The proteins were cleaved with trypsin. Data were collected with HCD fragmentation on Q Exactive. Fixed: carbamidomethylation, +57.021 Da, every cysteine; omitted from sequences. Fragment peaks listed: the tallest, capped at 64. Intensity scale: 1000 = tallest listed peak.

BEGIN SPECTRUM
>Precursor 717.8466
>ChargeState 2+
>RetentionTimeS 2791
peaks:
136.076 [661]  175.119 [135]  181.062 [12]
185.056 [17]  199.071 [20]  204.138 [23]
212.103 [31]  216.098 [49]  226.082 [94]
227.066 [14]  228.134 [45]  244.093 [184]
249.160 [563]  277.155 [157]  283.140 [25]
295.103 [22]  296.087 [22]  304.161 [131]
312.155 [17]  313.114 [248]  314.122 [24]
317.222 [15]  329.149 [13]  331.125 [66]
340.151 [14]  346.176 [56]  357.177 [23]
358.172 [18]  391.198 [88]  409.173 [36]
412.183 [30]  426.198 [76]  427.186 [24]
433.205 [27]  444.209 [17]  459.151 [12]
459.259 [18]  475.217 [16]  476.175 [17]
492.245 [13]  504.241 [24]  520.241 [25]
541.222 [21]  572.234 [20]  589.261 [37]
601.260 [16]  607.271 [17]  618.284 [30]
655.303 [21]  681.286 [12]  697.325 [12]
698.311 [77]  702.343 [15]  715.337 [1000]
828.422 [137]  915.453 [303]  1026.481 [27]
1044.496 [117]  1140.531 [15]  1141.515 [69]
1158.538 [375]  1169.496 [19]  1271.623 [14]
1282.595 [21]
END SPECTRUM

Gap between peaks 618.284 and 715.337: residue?
The gap equals 97.053 and corresponds to proline (P), which has a residue mass of 97.053.

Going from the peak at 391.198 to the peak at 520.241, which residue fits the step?
The residue mass of glutamate (E) is 129.043, which matches the gap of 129.043.

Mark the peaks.
y1 at 175.12; y2 at 304.16; y3 at 433.21; y4 at 504.24; y5 at 618.28; y6 at 715.34; y6++ at 358.17; y7 at 828.42; y8 at 915.45; y9 at 1044.50; y10 at 1158.54; y11 at 1271.62; b2 at 277.16; b3 at 391.20; b4 at 520.24; b5 at 607.27; y5-NH3 at 601.26; y6-H2O at 697.33; y6-NH3 at 698.31; y9-H2O at 1026.48; y10-H2O at 1140.53; y10-NH3 at 1141.52; b5-H2O at 589.26; b6-H2O at 702.34; a2 at 249.16; a4 at 492.25; internal-PN at 212.10; internal-NE-CO at 216.10; internal-NE-H2O at 226.08; internal-IN at 228.13; internal-NE at 244.09; internal-PNA at 283.14; internal-NES-H2O at 313.11; internal-NES at 331.13; internal-INE at 357.18; internal-PNAE at 412.18; internal-INES at 444.21; internal-PNAEE at 541.22; imm. Y at 136.08

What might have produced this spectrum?
1. YINESIPNAEER | very high

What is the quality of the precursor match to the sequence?
Computed m/z 717.8466, giving 0.0 ppm error.

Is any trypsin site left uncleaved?
Zero.

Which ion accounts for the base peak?
m/z 715.337 represents y6, namely the last 6 residues (PNAEER), charge 1+.

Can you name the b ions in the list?
b2, b3, b4 and b5.